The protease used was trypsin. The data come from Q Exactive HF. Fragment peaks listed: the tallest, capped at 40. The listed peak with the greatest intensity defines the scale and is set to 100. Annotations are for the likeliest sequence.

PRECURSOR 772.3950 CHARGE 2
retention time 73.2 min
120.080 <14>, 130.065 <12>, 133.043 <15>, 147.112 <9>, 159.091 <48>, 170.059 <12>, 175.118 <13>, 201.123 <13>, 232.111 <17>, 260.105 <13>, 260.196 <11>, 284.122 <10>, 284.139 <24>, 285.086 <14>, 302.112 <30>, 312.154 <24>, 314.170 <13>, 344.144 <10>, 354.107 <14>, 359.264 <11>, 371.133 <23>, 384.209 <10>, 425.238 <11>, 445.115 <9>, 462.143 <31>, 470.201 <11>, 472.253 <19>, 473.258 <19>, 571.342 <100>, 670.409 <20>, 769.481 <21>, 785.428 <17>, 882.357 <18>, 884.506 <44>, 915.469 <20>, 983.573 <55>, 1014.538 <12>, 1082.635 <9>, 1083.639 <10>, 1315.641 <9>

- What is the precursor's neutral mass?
  With 1.00728 as the proton mass, (m/z − 1.00728) × 2 = 1542.775 Da.

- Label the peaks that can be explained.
  - 147.112: y1
- 260.196: y2
- 359.264: y3
- 571.342: y5
- 670.409: y6
- 769.481: y7
- 884.506: y8
- 983.573: y9
- 1082.635: y10
- 302.112: b2
- 462.143: b3
- 232.111: internal C[Carbamidomethyl]V-CO
- 260.105: internal C[Carbamidomethyl]V
- 312.154: internal VPD
- 314.170: internal VVD
- 425.238: internal PDVI
- 133.043: imm. C(cam)
- 159.091: imm. W
- 1083.639: y10 isotope

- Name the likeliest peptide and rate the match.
  1) WDC[Carbamidomethyl]VVDVVPDVIK (prob. 99%)